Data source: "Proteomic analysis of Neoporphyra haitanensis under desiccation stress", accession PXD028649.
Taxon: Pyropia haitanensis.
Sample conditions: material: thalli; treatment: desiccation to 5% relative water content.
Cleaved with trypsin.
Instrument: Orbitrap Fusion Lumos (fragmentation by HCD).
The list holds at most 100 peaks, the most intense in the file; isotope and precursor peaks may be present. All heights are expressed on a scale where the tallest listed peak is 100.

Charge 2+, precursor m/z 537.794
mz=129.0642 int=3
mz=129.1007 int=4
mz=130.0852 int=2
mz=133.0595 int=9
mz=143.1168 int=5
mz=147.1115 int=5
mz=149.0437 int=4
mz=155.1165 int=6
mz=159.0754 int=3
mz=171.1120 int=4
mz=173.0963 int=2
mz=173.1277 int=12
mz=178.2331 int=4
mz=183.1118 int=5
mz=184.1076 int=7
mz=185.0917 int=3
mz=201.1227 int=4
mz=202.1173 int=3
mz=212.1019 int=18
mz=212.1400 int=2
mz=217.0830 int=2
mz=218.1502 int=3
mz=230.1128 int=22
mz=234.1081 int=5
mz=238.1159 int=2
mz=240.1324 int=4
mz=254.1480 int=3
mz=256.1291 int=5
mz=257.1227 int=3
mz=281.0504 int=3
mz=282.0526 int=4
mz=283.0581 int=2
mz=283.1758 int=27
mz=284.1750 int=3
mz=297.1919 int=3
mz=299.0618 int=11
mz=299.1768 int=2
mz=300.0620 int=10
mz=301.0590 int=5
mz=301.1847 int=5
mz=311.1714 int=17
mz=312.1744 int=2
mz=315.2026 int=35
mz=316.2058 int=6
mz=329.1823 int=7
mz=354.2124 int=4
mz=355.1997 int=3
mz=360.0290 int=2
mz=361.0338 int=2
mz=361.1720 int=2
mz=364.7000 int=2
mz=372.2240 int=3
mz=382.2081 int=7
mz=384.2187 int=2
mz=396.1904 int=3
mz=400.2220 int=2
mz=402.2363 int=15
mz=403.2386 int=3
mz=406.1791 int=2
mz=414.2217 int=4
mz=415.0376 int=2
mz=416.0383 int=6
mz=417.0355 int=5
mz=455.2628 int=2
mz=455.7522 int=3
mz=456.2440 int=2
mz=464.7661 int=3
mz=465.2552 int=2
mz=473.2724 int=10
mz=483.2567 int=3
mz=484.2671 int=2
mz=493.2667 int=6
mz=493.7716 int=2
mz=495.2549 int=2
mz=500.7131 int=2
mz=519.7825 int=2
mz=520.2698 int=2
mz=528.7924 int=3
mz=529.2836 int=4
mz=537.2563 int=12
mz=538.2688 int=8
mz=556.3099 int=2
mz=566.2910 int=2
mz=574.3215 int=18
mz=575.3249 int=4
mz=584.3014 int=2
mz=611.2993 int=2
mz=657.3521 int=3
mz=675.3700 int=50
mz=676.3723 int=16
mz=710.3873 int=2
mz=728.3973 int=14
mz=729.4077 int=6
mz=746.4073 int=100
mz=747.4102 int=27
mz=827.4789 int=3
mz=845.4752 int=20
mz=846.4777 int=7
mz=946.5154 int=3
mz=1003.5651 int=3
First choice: AGTVATTASPAK
Reliability: near certain
Share of listed intensity explained: 69% | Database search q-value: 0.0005
Peak assignments: 129.0642: b(2); 129.1007: y(1)-H2O; 130.0852: y(1)-NH3; 143.1168: int VA-CO; 147.1115: y(1); 159.0754: int GT; 171.1120: int VA; 185.0917: int SP; 201.1227: y(2)-NH3; 202.1173: a(3); 212.1019: b(3)-H2O; 218.1502: y(2); 230.1128: b(3); 256.1291: int ASP; 297.1919: y(3)-H2O; 301.1847: a(4); 311.1714: b(4)-H2O; 312.1744: b(4)-H2O M+1; 315.2026: y(3); 316.2058: y(3) M+1; 329.1823: b(4); 361.1720: int TTAS; 364.7000: y(8)-H2O 2+; 372.2240: a(5); 382.2081: b(5)-H2O; 384.2187: y(4)-H2O; 400.2220: b(5); 402.2363: y(4); 403.2386: y(4) M+1; 455.2628: y(5)-H2O; 456.2440: y(5)-NH3; 464.7661: y(10)-H2O 2+; 465.2552: y(10)-NH3 2+; 473.2724: y(5); 483.2567: b(6)-H2O; 493.2667: y(11)-H2O 2+; 493.7716: y(11)-H2O 2+ M+1; 528.7924: precursor-H2O 2+; 529.2836: precursor-NH3 2+; 556.3099: y(6)-H2O; 574.3215: y(6); 575.3249: y(6) M+1; 584.3014: b(7)-H2O; 657.3521: y(7)-H2O; 675.3700: y(7); 676.3723: y(7) M+1; 728.3973: y(8)-H2O; 746.4073: y(8); 747.4102: y(8) M+1; 845.4752: y(9); 846.4777: y(9) M+1; 946.5154: y(10)